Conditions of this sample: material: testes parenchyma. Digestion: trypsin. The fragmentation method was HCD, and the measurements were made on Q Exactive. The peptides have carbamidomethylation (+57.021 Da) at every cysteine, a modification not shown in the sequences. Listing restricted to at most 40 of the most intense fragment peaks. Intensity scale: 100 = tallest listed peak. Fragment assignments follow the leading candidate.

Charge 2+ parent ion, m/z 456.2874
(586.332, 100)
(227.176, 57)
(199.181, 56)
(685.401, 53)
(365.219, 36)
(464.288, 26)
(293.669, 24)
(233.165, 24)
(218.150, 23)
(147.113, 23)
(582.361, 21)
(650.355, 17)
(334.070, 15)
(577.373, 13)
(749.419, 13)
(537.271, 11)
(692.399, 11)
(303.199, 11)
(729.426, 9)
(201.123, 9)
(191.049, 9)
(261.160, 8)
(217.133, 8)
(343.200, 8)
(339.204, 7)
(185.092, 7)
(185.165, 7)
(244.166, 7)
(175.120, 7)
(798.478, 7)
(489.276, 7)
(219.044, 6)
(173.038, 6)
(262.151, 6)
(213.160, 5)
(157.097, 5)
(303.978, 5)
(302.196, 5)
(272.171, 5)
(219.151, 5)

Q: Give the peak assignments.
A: [(175.120, "y1 +R"), (262.151, "y2 +S"), (489.276, "y4 +LN"), (586.332, "y5 +P"), (293.669, "y5++"), (685.401, "y6 +V"), (343.200, "y6++"), (798.478, "y7 +I"), (227.176, "b2 +II"), (199.181, "a2"), (185.165, "internal IV-CO"), (213.160, "internal IV")]

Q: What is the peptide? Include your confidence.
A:
1. IIVPLNSR (prob. 99%)

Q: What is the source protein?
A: Joining chain of multimeric IgA and IgM (JCHAIN, A0AAA9SFD8), residues 119 to 126.

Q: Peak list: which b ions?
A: b2.